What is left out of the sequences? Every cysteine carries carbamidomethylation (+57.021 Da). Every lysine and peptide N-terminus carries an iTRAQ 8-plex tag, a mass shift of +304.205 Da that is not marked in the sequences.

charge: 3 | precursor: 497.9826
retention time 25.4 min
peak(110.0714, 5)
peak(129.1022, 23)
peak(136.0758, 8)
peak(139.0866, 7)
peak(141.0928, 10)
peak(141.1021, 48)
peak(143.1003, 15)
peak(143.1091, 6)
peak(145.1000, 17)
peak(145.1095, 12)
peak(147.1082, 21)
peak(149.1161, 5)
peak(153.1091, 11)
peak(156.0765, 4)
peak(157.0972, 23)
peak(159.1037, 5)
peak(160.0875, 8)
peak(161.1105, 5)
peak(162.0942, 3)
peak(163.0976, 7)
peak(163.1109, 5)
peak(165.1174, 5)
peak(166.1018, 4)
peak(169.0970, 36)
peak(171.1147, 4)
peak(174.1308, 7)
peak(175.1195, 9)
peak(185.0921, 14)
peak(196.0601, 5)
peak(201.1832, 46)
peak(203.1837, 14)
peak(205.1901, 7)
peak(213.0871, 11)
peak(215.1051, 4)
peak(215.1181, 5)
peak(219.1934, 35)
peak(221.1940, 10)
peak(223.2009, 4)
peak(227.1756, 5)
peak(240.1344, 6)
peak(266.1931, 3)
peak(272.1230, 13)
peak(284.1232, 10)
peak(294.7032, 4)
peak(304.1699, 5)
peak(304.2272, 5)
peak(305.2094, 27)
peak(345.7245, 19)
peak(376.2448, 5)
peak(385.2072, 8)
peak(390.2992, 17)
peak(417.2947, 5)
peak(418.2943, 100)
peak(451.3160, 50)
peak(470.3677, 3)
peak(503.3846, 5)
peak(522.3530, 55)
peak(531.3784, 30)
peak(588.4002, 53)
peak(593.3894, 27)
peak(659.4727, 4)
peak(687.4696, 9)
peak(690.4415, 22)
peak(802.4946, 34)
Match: LIGVDPAAK, 99%
PTMs: only the fixed ones; Calculated monoisotopic mass: 1490.9282 Da; Error: -1.5 ppm; Matched intensity: 65%; Source protein: Carboxysome assembly protein CcmM (ccmM, B0JVM0); Residues: 288-296; Protein's organism: Microcystis aeruginosa; Precursor neutral mass: 1490.926 Da
Interpreted peaks:
- int(GV-CO), 129.1022
- int(PA-CO), 141.1021
- int(GV), 157.0972
- int(PA), 169.0970
- int(DP-CO), 185.0921
- int(DP), 213.0871
- int(PAA), 240.1344
- int(GVD), 272.1230
- int(DPA), 284.1232
- cleaved tag, 305.2094
- y4^2, 345.7245
- int(IGVD), 385.2072
- a1, 390.2992
- b1, 418.2943
- y1, 451.3160
- a2, 503.3846
- y2, 522.3530
- b2, 531.3784
- b3, 588.4002
- y3, 593.3894
- a4, 659.4727
- b4, 687.4696
- y4, 690.4415
- b5, 802.4946

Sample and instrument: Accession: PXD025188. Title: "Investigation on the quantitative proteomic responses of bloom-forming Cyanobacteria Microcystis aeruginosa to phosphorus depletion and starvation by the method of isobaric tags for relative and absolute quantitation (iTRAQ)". Species sampled: Microcystis aeruginosa. Sample details: strain: FACHB-905; material: cells; medium: BG-11 with varied phosphorus; time: 7 days; mixed conditions: phosphorus 5.4 mg/L (2 replicates), 0.054 mg/L (3 replicates), 0 mg/L (3 replicates); fraction: SCX fraction 5. The protease used was trypsin. The measurements used Q Exactive HF as the mass spectrometer and HCD for fragmentation.